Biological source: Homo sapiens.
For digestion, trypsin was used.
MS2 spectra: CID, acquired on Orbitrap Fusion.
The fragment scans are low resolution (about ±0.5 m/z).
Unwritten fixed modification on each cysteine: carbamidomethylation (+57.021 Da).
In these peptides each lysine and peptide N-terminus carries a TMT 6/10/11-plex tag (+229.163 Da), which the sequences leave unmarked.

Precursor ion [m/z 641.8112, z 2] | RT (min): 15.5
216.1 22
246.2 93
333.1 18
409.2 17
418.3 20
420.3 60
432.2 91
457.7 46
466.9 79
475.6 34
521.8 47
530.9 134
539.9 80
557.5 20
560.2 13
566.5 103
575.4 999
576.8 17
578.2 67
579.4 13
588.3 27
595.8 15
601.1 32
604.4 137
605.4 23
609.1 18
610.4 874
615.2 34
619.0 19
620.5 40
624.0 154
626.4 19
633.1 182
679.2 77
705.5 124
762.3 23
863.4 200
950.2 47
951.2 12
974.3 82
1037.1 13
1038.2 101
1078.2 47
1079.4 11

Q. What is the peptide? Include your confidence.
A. NM[+15.9949]ITGTSQAD (secure, 99%)

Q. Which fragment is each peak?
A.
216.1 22 ?
246.2 93 ?
333.1 18 y3
409.2 17 ?
418.3 20 ?
420.3 60 y4
432.2 91 ?
457.7 46 ?
466.9 79 ?
475.6 34 ?
521.8 47 ?
530.9 134 ?
539.9 80 ?
557.5 20 ?
560.2 13 ?
566.5 103 ?
575.4 999 ?
576.8 17 ?
578.2 67 y6
579.4 13 y6 iso1
588.3 27 ?
595.8 15 ?
601.1 32 ?
604.4 137 b3
605.4 23 b3 iso1
609.1 18 ?
610.4 874 ?
615.2 34 ?
619.0 19 ?
620.5 40 ?
624.0 154 ?
626.4 19 ?
633.1 182 prec-18^2
679.2 77 y7
705.5 124 b4
762.3 23 b5
863.4 200 b6
950.2 47 b7
951.2 12 b7 iso1
974.3 82 ?
1037.1 13 ?
1038.2 101 ?
1078.2 47 ?
1079.4 11 ?

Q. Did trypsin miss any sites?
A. Zero missed sites.

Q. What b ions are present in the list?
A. b3, b4, b5, b6 and b7.

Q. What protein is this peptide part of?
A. Elongation factor 1-alpha 1 (EEF1A1, P68104), residues 101 to 110 (not unique: other genes encoding it, 2).